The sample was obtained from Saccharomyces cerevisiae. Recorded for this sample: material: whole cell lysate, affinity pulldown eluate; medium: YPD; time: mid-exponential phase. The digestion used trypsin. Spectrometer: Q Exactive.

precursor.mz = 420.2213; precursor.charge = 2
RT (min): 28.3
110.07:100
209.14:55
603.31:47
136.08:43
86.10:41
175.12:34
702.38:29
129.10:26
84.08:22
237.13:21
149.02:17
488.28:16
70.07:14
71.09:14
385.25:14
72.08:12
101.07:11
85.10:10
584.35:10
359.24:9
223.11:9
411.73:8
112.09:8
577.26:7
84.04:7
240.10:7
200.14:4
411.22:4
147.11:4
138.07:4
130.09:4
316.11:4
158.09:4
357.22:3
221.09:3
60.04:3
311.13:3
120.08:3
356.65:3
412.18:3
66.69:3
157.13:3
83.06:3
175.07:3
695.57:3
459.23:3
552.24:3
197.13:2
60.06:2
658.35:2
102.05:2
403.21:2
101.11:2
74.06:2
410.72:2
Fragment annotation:
175.12  y1
359.24  y3
488.28  y4
603.31  y5
702.38  y6
237.13  b2
552.24  b5
158.09  y1-NH3
209.14  a2
411.22  parent-H2O²⁺
316.11  int(DEA)
72.08  Imm-V
84.04  Imm-E-H2O
86.10  Imm-L/I
102.05  Imm-E
110.07  Imm-H
112.09  Imm-R-NH3
Candidate peptides:
  HVDEAIR (0.99)
Monoisotopic mass: 838.4297 Da | Precursor mass error: -2.0 ppm | Share of listed intensity explained: 58% | From protein: Minichromosome maintenance protein 5 (MCM5, P29496) | Protein's organism: Saccharomyces cerevisiae